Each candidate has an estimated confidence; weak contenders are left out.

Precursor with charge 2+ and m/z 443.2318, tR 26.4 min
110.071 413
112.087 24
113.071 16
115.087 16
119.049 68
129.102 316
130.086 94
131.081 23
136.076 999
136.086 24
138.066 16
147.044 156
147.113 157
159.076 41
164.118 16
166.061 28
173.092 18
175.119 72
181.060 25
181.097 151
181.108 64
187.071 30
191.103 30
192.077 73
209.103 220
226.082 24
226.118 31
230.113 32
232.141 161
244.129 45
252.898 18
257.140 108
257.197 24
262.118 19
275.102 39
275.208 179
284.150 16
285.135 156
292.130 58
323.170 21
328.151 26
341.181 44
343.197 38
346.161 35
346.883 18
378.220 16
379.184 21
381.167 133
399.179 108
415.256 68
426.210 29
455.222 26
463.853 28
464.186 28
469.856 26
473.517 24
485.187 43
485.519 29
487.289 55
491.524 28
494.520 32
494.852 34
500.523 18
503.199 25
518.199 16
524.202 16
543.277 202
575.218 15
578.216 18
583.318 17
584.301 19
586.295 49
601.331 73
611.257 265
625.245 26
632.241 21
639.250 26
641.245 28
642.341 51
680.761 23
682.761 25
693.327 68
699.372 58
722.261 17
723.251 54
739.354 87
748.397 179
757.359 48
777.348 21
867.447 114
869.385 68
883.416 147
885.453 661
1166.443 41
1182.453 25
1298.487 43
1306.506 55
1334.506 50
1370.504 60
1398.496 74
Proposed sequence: HFNPDKK
Confidence in the match: 0.98
Chemical formula: C40H60N12O11
Matched intensity: 40%
Bond coverage: 5 of 6
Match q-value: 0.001
Order taken from the database: P4-D5
Ion assignments:
110.071	immonium H
129.102	y1-H2O
130.086	y1-NH3
147.113	y1
257.140	a2
257.197	y2-H2O
275.208	y2
285.135	b2
341.181	int PDK
381.167	b3-H2O
399.179	b3
455.222	int NPDK
487.289	y4
583.318	y5-H2O
584.301	y5-NH3
601.331	y5
611.257	b5
739.354	b6
748.397	y6
885.453	parent

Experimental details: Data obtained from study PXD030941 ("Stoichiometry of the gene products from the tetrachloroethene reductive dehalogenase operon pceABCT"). Enzyme used for proteolysis: trypsin. Instrument of acquisition: Orbitrap Exploris 480.